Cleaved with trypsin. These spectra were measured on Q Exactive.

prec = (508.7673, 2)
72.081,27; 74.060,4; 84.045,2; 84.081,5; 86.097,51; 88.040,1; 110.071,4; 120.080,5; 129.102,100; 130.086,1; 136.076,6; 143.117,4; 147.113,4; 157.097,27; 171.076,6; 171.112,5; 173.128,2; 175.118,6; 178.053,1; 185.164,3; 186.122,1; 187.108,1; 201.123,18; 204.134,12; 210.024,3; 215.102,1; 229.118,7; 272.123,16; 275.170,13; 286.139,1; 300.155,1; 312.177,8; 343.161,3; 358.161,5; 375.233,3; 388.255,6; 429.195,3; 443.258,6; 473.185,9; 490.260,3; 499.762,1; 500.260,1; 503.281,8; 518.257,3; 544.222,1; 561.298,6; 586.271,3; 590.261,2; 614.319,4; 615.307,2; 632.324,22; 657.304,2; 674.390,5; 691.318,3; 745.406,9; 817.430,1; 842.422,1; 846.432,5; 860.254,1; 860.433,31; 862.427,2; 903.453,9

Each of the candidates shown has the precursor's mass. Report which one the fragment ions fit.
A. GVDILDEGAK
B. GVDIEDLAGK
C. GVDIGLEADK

Answer: B (GVDIEDLAGK). The number of matched b and y ions is 7 for A, 10 for B and 6 for C.

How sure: 0.99
Identified fragments: 72.081 V immonium | 84.045 E-H2O immonium | 84.081 K-NH3 immonium | 86.097 L/I immonium | 88.040 D immonium | 129.102 a2 | 130.086 y1-NH3 | 147.113 y1 | 157.097 b2 | 186.122 y2-H2O | 187.108 y2-NH3 | 201.123 int. DI-CO | 204.134 y2 | 215.102 int. VD | 229.118 int. DI | 272.123 b3 | 275.170 y3 | 300.155 int. DLA | 358.161 int. DIE | 388.255 y4 | 429.195 int. EDLA | 473.185 int. DIED | 499.762 prec-H2O(2+) | 500.260 prec-H2O(2+) M+1 | 503.281 y5 | 614.319 y6-H2O | 632.324 y6 | 745.406 y7 | 842.422 y8-H2O | 860.433 y8